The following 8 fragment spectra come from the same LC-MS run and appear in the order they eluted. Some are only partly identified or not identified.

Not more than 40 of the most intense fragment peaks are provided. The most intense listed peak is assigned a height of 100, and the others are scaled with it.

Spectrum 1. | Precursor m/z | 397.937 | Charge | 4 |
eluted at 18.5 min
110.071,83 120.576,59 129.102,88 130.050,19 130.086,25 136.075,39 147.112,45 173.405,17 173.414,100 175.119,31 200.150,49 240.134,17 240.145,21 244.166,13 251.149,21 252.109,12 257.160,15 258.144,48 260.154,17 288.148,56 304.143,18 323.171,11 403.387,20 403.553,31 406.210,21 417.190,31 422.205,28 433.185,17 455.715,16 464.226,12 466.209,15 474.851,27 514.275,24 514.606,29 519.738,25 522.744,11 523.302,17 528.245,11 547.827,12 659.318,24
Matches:
- RMEELHNQEM(ox)QK (prob. 99%)
Calculated monoisotopic mass: 1587.7134 Da
Bond coverage: 7 of 11
Protein's organism: Homo sapiens
Precursor neutral mass: 1587.719 Da
Annotated peaks: 147.112 y1 | 422.205 y3 | 288.148 b2 | 417.190 b3 | 659.318 b5 | 455.715 b7^2 | 304.143 b7^3 | 519.738 b8^2 | 129.102 y1-18 | 130.086 y1-17 | 257.160 y2-18 | 258.144 y2-17 | 260.154 a2 | 110.071 immonium H

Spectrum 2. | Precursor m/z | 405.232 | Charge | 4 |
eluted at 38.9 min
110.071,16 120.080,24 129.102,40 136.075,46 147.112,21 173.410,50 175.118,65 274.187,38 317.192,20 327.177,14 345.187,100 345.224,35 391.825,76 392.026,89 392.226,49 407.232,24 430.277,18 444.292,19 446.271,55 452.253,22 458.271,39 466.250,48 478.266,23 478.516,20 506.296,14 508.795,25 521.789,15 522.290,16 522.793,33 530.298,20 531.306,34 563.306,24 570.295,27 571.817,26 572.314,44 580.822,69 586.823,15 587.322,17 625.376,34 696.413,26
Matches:
- RSTITSREIQTAVR (prob. 99%)
Calculated monoisotopic mass: 1616.8958 Da
Bond coverage: 9 of 13
Precursor neutral mass: 1616.899 Da
Annotated peaks: 175.118 y1 | 274.187 y2 | 345.224 y3 | 446.271 y4 | 530.298 y9^2 | 580.822 y10^2 | 345.187 b3 | 458.271 b4 | 466.250 b8^2 | 522.793 b9^2 | 586.823 b10^2 | 478.266 y8-17^2 | 521.789 y9-17^2 | 571.817 y10-18^2 | 572.314 y10-17^2 | 327.177 b3-18 | 317.192 a3 | 430.277 a4 | 522.290 y9-17^2 M+1 | 587.322 b10^2 M+1

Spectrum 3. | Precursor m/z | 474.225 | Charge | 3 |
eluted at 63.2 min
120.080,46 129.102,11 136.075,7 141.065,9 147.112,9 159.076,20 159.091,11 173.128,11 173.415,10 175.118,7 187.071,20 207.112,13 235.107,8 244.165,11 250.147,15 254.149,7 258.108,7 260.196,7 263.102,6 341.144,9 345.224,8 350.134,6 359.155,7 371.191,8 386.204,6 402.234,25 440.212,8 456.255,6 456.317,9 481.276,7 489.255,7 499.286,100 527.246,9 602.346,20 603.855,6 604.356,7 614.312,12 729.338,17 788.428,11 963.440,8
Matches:
- GEATVSFDDPPSAK (prob. 99%)
Calculated monoisotopic mass: 1419.6518 Da
Bond coverage: 9 of 13
Precursor neutral mass: 1419.653 Da
Annotated peaks: 147.112 y1 | 402.234 y4 | 499.286 y5 | 250.147 y5^2 | 614.312 y6 | 729.338 y7 | 963.440 y9 | 187.071 b2 | 258.108 b3 | 359.155 b4 | 129.102 y1-18 | 481.276 y5-18 | 341.144 b4-18 | 440.212 b5-18 | 527.246 b6-18 | 159.076 a2 | 207.112 int(SF-28) | 235.107 int(SF) | 263.102 int(FD) | 350.134 int(SFD) | 120.080 immonium F

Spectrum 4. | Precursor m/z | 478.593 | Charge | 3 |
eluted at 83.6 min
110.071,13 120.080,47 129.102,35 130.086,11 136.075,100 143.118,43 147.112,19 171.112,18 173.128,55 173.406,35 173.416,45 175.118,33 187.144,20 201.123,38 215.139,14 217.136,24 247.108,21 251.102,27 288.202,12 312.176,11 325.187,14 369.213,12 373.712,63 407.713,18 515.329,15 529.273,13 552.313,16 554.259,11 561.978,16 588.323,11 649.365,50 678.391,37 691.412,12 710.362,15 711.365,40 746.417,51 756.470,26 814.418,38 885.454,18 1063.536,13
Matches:
- AVSISTEPPTYLR (prob. 99%)
Calculated monoisotopic mass: 1432.7562 Da
Bond coverage: 7 of 12
Protein's organism: Homo sapiens
Precursor neutral mass: 1432.757 Da
Annotated peaks: 175.118 y1 | 288.202 y2 | 552.313 y4 | 649.365 y5 | 325.187 y5^2 | 746.417 y6 | 373.712 y6^2 | 1063.536 y9 | 171.112 b2 | 143.118 a2 | 136.075 immonium Y

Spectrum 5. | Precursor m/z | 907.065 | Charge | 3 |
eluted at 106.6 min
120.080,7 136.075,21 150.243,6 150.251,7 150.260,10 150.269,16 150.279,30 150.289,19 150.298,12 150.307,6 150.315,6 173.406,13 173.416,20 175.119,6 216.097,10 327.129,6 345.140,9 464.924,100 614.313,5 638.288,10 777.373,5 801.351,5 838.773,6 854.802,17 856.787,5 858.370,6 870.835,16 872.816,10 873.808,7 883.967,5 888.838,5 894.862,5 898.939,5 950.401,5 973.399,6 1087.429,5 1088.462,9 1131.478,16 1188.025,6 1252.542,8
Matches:
- NTEISFQLGEEFDETTADDRNC(cam)K (prob. 60%)
Precursor neutral mass: 2718.173 Da
Annotated peaks: 950.401 y16^2 | 1131.478 y19^2 | 1188.025 y20^2 | 1252.542 y21^2 | 216.097 b2 | 345.140 b3 | 327.129 b3-18 | 120.080 immonium F

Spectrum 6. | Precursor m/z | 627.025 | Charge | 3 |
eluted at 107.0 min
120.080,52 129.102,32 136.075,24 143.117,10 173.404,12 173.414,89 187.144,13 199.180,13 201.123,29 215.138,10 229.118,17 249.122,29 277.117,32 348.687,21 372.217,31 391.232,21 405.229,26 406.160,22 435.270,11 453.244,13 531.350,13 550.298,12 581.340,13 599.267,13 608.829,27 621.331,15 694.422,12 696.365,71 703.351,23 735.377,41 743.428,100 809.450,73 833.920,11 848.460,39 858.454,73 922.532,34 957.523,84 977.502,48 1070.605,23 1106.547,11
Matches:
- DIKPQNLLVDPDTAVLK (prob. 90%)
Calculated monoisotopic mass: 1878.0462 Da
Bond coverage: 7 of 16
Protein's organism: Homo sapiens
Precursor neutral mass: 1878.053 Da
Annotated peaks: 531.350 y5 | 743.428 y7 | 372.217 y7^2 | 858.454 y8 | 957.523 y9 | 1070.605 y10 | 229.118 b2 | 696.365 b6 | 348.687 b6^2 | 809.450 b7 | 405.229 b7^2 | 922.532 b8 | 129.102 y1-18 | 608.829 b11-17^2 | 201.123 a2 | 453.244 int(PQNL)
Probably mixed in: FEELNADLFR, 2+, precursor 627.31. Ions: 277.117 b2 | 406.160 b3 | 435.270 y3 | 550.298 y4 | 621.331 y5 | 735.377 y6 | 848.460 y7 | 977.502 y8 | 1106.547 y9

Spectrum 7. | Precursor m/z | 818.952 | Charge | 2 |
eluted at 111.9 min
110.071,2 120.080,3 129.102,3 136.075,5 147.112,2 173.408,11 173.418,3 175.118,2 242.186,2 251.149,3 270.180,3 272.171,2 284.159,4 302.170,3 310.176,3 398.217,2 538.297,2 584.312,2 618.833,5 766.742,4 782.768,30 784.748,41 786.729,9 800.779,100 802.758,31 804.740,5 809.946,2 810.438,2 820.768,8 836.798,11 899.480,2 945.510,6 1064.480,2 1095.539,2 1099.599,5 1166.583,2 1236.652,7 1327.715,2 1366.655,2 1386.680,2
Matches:
- STLVHSLFLTDLYK (prob. 90%)
Calculated monoisotopic mass: 1635.8872 Da
Bond coverage: 7 of 13
Protein's organism: Homo sapiens
Precursor neutral mass: 1635.889 Da
Annotated peaks: 147.112 y1 | 310.176 y2 | 899.480 y7 | 1236.652 y10 | 618.833 y10^2 | 302.170 b3 | 538.297 b5 | 1099.599 b10 | 1327.715 b12 | 129.102 y1-18 | 284.159 b3-18 | 809.946 p-18^2 | 810.438 p-17^2 | 110.071 immonium H | 120.080 immonium F | 136.075 immonium Y

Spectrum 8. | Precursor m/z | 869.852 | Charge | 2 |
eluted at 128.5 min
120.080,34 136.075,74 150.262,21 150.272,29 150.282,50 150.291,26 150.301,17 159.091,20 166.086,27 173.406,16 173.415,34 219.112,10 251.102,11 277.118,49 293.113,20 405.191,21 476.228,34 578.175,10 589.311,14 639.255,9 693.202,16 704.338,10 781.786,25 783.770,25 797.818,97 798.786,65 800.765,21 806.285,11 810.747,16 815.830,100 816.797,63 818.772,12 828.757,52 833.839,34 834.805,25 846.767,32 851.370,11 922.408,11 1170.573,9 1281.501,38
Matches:
- FAWAIDM(ox)ADEDYEF (prob. 99%)
Calculated monoisotopic mass: 1737.6869 Da
Bond coverage: 9 of 13
Protein's organism: Homo sapiens
Precursor neutral mass: 1737.689 Da
Annotated peaks: 166.086 y1 | 219.112 b2 | 405.191 b3 | 476.228 b4 | 589.311 b5 | 704.338 b6 | 851.370 b7 | 922.408 b8 | 1281.501 b11 | 277.118 y2-18 | 120.080 immonium F | 136.075 immonium Y | 159.091 immonium W

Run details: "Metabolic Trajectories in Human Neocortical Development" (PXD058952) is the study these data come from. This one is from Homo sapiens. The study maps metabolic rewiring during human neocortical development, following neocortex-derived neuroepithelial stem cells as they differentiate into neurons over four months with quantitative proteomics. Findings were checked in cerebro-cortical organoids and in a microdissected human neocortical specimen. Digestion of the proteins employed trypsin. The peptide ions were fragmented by HCD; the mass spectrometer was Orbitrap Fusion.